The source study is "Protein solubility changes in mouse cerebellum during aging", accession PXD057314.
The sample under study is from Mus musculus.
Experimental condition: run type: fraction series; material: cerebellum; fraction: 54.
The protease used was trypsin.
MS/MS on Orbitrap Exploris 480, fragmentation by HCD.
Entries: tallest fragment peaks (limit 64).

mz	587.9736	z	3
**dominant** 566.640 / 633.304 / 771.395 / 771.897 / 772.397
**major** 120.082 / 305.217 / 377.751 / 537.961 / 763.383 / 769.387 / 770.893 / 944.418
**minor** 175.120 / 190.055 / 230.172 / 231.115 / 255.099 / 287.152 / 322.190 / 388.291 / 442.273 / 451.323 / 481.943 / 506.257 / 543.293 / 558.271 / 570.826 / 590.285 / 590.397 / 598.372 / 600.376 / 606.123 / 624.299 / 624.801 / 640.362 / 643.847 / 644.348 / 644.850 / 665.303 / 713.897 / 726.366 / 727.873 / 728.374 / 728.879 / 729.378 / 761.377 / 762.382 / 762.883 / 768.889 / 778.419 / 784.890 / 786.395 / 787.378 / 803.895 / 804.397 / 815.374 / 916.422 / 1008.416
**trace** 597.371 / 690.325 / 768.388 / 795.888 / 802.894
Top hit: (ac)-M(ox)EFRQEEFRK(tmtpro) (confidence 0.98)
Modified residues: acetylation on the N-terminus, oxidation on M1 and a TMTpro tag on K10
Chemical formula: C71[13C]7H121N19[15N]2O23S
Error: +8.5 ppm
Protein's organism: Mus musculus
Stretches of unproven order: F3-R4, Q5-E6, F8-R9
What each peak is: imm F (120.082), b1 (190.055), b2-CH4SO (255.099), tag ion (305.217), y3 2+ (377.751), y4 2+ (442.273), y1 (451.323), y8 3+ (481.943), b4-CH4SO (558.271), p-CH4SO 3+ (566.640), y6 2+ (570.826), y2-NH3 (590.397), y7-NH3 2+ (640.362), y8-NH3 2+ (713.897), y9-NH3 2+ (778.419), b6-CH4SO (815.374), b7-CH4SO (944.418), b7 (1008.416)